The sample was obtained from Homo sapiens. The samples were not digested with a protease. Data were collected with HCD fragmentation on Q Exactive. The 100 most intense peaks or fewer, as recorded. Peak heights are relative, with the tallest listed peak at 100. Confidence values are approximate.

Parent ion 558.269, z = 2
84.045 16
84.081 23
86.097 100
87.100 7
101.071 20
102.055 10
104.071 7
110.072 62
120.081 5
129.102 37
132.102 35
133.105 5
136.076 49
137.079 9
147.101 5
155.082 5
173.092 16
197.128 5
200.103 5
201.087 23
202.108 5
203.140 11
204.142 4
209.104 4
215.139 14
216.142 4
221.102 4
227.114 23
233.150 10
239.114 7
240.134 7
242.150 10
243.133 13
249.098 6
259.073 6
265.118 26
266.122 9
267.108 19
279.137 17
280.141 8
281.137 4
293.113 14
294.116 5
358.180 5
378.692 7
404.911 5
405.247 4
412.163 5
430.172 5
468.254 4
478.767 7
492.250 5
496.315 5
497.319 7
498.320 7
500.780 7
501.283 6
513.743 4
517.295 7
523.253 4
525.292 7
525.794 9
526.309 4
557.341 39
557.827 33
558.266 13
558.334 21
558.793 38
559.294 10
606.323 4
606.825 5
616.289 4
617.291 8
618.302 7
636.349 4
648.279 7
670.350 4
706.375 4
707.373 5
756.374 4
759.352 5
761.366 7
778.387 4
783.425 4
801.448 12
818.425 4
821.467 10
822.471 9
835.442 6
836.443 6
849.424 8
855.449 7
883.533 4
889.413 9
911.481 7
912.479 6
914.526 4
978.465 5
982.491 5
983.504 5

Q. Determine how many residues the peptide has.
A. Length: 9 residues.

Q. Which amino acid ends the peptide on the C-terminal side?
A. That is alanine (A).

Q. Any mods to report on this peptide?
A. No, there is none to report.

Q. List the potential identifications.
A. HEYFALQHA
Est. probability: 99%

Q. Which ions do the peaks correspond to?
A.
E-H2O immonium: 84.045
L/I immonium: 86.097
L/I immonium isotope: 87.100
Q immonium: 101.071
E immonium: 102.055
H immonium: 110.072
F immonium: 120.081
Y immonium: 136.076
Y immonium isotope: 137.079
y2-H2O+: 209.104
y2+: 227.114
a2+: 239.114
b2-H2O+: 249.098
b2+: 267.108
b3-H2O+: 412.163
b3+: 430.172
y4+: 468.254
b8++: 513.743
p++: 558.266
b5+: 648.279
b6+: 761.366
y7+: 849.424
b7+: 889.413
y8+: 978.465